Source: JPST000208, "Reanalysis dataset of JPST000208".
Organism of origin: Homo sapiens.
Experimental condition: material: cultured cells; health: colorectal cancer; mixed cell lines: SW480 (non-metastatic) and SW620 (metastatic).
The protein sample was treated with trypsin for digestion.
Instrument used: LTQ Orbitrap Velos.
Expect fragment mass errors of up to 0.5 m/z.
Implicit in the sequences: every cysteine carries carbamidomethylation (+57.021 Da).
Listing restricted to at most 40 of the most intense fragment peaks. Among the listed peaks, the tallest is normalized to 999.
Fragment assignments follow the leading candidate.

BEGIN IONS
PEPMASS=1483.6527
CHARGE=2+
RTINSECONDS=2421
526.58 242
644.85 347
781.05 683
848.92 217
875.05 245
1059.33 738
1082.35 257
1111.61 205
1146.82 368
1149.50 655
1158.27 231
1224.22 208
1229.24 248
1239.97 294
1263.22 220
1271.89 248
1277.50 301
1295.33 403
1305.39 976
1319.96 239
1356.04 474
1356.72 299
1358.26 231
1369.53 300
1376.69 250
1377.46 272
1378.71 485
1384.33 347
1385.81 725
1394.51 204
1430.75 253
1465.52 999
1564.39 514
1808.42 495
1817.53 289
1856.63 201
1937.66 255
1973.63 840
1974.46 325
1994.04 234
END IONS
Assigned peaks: {"1158.27": "y10", "1817.53": "y17", "1973.63": "y19", "1305.39": "y25++", "1356.04": "y26++", "781.05": "b8", "1149.50": "b12", "1564.39": "b17", "1808.42": "b19", "1937.66": "b20", "1394.51": "b28++ or a15", "1974.46": "y19 M+1"}
Top hit: SPATPQAKPDGVTATAADEEEDEYSGGLC
Estimated confidence: 90%
Elemental formula: C122H188N32O52S
Matched intensity: 39%
Bond coverage: 8 of 28
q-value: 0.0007
From protein: Gamma-soluble NSF attachment protein (NAPG, Q99747)
Organism: Homo sapiens
Neutral mass: 2965.291 Da
Stretches of unproven order: S1-A3, P5-K8, P9-D10, G11-V12, T13-A17, D18-E19, E21-C29